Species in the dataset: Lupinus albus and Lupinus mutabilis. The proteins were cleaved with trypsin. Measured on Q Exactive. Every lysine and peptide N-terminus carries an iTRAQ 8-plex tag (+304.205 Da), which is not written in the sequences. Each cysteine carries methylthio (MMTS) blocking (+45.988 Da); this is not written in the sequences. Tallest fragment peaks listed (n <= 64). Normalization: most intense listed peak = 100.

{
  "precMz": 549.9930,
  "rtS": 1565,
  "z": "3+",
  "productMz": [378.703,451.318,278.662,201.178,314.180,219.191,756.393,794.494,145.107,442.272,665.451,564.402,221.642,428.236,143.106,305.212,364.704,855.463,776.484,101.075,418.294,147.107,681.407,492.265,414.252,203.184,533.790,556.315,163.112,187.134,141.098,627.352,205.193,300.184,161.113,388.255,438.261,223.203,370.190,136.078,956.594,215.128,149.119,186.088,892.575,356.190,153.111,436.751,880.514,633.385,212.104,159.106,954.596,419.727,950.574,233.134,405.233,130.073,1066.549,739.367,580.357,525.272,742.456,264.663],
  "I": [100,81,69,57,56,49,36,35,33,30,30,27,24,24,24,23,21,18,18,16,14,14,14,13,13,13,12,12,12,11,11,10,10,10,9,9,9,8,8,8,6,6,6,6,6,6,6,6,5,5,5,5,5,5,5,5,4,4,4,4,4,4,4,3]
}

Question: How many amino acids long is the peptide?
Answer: The peptide has 9 residues.

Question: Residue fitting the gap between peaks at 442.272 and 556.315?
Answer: The step is 114.043; asparagine (N) has residue mass 114.043 and matches it.

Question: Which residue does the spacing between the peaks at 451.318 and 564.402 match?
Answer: The residue mass of leucine or isoleucine (L/I) is 113.084, which matches the gap of 113.084.

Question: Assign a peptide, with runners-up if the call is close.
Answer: HNAEVQTLK
Confidence: 99%

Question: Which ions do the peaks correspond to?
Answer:
186.088: internal-NA
221.642: b(1)^2
278.662: b(2)^2
305.212: cleaved tag
314.180: b(3)^2
370.190: b(4)-NH3^2
378.703: b(4)^2
388.255: y(4)-H2O^2
419.727: b(5)-NH3^2
428.236: b(5)^2
442.272: b(1)
451.318: y(1)
492.265: b(6)^2
533.790: b(7)-H2O^2
556.315: b(2)
564.402: y(2)
627.352: b(3)
665.451: y(3)
739.367: b(4)-NH3
756.393: b(4)
776.484: y(4)-NH3
855.463: b(5)
892.575: y(5)
1066.549: b(7)-H2O

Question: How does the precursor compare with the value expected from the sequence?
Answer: With a calculated m/z of 549.9928, the error comes to +0.4 ppm.

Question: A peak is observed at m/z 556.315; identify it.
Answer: Peak m/z 556.315 -> b(2): the first 2 residues (HN), charge 1+.

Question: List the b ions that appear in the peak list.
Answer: b1, b2, b3, b4, b5 and b6.